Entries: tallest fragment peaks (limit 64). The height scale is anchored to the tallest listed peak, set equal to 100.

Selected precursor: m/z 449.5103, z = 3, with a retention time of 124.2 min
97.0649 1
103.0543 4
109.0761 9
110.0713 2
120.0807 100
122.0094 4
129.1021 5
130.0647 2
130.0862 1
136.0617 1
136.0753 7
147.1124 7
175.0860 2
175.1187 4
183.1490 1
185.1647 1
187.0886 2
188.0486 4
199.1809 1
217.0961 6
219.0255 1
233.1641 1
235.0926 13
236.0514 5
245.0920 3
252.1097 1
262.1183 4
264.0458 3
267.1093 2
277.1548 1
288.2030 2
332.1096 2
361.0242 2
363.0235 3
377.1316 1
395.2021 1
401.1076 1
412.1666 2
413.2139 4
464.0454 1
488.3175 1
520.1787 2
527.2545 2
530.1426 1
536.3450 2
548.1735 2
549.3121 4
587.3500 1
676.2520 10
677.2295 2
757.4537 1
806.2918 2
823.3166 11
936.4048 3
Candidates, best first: {"FNC[Methylthio]LFC[Methylthio]NHEK": "confident, 99%"}
Calculated monoisotopic mass: 1345.5076 Da
Intensity explained: 66%
Source protein: Transcription elongation factor 1 (ELF1, P36053)
Protein positions: 23-32
Order not fixed by the main ion series: F1-N2, H8-E9
Peak identities: 120.0807 imm. F | 823.3166 y(6) | 676.2520 y(5) | 147.1124 y(1) | 129.1021 y(1)-H2O | 236.0514 int(NC[Methylthio]-CO) | 262.1183 b(2) | 413.2139 y(3) | 264.0458 int(NC[Methylthio]) | 245.0920 b(2)-NH3 | 936.4048 y(7) | 527.2545 y(4) | 548.1735 int(FC[Methylthio]NH) | 110.0713 imm. H | 412.1666 y(6)++ | 806.2918 y(6)-NH3 | 267.1093 int(HE) | 252.1097 int(NH) | 130.0862 y(1)-NH3 | 377.1316 int(NC[Methylthio]L) | 395.2021 y(3)-H2O | 401.1076 int(C[Methylthio]NH)

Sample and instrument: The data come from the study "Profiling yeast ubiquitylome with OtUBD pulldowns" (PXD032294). Organism of origin: Saccharomyces cerevisiae. Sample conditions: material: whole cell lysate, affinity pulldown eluate; medium: YPD; time: mid-exponential phase. Digestion protease: trypsin. Instrument = Q Exactive.